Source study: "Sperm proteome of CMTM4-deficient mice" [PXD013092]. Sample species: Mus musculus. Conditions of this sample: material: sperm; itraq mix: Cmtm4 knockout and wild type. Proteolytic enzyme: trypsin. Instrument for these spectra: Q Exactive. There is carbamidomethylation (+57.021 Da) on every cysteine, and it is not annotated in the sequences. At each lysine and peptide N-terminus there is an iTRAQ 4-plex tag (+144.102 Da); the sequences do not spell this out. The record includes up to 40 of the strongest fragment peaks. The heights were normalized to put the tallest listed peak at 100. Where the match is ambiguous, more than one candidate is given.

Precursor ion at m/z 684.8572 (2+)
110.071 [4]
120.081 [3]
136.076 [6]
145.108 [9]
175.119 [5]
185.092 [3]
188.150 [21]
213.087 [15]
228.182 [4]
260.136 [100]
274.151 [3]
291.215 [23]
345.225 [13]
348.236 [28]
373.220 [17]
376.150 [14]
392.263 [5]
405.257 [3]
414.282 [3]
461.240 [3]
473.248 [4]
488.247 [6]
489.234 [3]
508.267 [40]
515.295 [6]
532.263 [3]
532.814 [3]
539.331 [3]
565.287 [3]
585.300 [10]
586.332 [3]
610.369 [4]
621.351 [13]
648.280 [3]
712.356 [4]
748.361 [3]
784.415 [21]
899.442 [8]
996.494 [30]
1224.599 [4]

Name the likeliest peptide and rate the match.
DIPDYLCGK, probability 99%

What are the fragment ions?
136.076 (imm. Y); 145.108 (intact tag); 185.092 (int(PD-CO)); 213.087 (int(PD)); 260.136 (b1); 291.215 (y1); 345.225 (a2); 348.236 (y2); 373.220 (b2); 376.150 (int(PDY)); 489.234 (int(IPDY)); 508.267 (y3); 585.300 (b4); 621.351 (y4); 748.361 (b5); 784.415 (y5); 899.442 (y6); 996.494 (y7)

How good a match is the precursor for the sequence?
theoretical_mz=684.8572; error=0.0 ppm.

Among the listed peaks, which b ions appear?
b1, b2, b4 and b5.